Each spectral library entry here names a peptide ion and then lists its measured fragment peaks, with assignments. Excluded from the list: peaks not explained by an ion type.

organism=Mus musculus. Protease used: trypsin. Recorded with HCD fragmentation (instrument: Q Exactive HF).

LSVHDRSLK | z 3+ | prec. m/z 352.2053
(110.072, 100%) immonium H,(129.102, 77%) y1-H2O,(130.086, 46%) y1-NH3,(147.113, 59%) y1,(173.128, 8%) a2,(201.124, 7%) b2,(369.207, 8%) y6-H2O^2+,(369.703, 7%) y6-NH3^2+,(378.211, 66%) y6^2+,(427.747, 16%) y7^2+
(462.255, 19%) y8-H2O^2+,(471.262, 60%) y8^2+,(618.359, 14%) y5,(755.419, 27%) y6,(795.414, 4%) b7
Estimated confidence: very high